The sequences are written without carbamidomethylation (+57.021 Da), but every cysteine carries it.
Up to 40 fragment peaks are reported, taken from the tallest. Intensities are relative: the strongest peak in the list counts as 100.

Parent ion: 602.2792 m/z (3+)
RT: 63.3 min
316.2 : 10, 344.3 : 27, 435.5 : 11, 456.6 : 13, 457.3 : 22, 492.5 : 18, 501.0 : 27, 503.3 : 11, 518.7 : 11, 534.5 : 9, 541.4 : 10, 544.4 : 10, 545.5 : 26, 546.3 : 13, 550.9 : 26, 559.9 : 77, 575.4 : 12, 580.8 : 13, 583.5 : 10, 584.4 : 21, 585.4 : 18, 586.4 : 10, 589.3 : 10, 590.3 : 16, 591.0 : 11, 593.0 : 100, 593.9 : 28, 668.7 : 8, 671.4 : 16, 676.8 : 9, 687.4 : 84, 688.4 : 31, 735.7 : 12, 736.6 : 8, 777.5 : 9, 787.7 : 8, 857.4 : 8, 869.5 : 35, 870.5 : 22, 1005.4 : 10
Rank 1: TEKDEDTEGIPQWEK
Estimated confidence: strong
Mods: none
Chemical formula: C77H117N19O31
Error: -0.3 ppm
Cleavages seen: 5 of 14
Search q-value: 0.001
Order not fixed by the main ion series: T1-D6, T7-E8, Q12-K15
Fragment ions: y4 (590.3); y5 (687.4); y5²⁺ (344.3); y7 (857.4); y9²⁺ (544.4); b9 (1005.4); b9²⁺ (503.3); b10²⁺ (559.9); y10-H2O²⁺ (593.0); b10-H2O²⁺ (550.9); y5 M+1 (688.4)

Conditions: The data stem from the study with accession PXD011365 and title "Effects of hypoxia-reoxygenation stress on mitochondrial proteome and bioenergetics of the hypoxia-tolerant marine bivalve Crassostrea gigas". The sample was taken from Magallana gigas. Experimental condition: material: gill mitochondria; extract: phosphoprotein-enriched mitochondrial proteins. Protease for the digest: trypsin. Fragmentation was done with CID. Fragments were measured at unit resolution, so match them within 0.5 m/z.